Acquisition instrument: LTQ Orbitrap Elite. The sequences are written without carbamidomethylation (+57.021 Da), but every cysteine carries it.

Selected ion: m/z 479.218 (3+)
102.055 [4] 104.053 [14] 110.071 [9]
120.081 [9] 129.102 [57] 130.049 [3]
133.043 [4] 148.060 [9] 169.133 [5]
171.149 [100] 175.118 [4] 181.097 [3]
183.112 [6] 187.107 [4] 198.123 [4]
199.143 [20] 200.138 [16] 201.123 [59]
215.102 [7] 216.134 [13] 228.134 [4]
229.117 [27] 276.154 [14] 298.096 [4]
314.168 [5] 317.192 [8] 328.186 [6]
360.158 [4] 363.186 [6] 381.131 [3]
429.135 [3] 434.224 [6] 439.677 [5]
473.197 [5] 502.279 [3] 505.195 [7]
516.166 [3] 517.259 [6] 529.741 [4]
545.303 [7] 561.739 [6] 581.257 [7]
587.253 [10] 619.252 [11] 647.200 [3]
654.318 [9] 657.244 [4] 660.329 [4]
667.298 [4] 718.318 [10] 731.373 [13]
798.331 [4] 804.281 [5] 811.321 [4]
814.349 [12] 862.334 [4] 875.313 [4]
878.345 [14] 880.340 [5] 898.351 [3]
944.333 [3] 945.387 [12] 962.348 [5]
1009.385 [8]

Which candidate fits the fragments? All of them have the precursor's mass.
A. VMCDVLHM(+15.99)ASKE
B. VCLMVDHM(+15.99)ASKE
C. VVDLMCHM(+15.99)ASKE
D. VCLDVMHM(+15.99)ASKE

Candidate C: VVDLMCHM(+15.99)ASKE.

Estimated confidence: firm
Peak assignments: a2 171.149, b2 199.143, y2 276.154, y7 878.345, immonium M 104.053, y7-CH4SO 814.349, y8-CH4SO 945.387, y10++ 619.252, b6 718.318, y10-CH4SO++ 587.253, y6-CH4SO 654.318, immonium H 110.071, y1 148.060, y8 1009.385, y8++ 505.195, y5 581.257, y4 434.224, int VDL 328.186, y5-CH4SO 517.259, y3 363.186, y9++ 561.739, y7++ 439.677, b3 314.168, y8-CH4SO++ 473.197, immonium C(cam) 133.043, y9-CH4SO++ 529.741, int DLM 360.158, immonium E 102.055, y1-H2O 130.049, int CHM(+15.99)A 516.166, int MCH 429.135